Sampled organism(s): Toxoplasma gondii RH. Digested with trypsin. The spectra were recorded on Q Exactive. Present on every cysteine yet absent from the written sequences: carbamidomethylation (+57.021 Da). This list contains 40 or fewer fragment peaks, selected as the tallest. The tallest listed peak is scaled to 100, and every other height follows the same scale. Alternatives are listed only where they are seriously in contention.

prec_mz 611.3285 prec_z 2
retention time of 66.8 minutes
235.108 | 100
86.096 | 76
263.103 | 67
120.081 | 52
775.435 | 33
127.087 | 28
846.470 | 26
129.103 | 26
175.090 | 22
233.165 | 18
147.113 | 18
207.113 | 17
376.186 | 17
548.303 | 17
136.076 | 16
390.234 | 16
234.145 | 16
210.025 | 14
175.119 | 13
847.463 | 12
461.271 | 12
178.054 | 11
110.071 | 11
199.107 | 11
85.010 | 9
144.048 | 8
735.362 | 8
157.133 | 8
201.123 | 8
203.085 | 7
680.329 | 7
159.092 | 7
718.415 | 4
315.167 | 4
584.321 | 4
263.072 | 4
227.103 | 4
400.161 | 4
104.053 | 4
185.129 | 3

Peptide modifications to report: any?
The answer is no.

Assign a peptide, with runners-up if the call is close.
1. DFLAGGISAGVSK - 99%

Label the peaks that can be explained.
{"a2": 235.108, "imm L/I": 86.096, "b2": 263.103, "imm F": 120.081, "y9": 775.435, "y10": 846.470, "y1-H2O": 129.103, "y1": 147.113, "b3": 376.186, "y6": 548.303, "y4": 390.234, "y2": 234.145, "y5": 461.271, "int. LA-CO": 157.133, "int. IS": 201.123, "y8": 718.415, "int. GGIS": 315.167, "int. LA": 185.129}

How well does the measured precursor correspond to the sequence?
The calculated m/z comes out at 611.3273, for an error of +1.9 ppm.

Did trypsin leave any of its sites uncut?
Zero.

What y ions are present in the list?
y1, y2, y4, y5, y6, y8, y9 and y10.

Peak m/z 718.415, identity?
The peak at m/z 718.415 is assigned to y8, which represents the last 8 residues (GISAGVSK), charge 1+.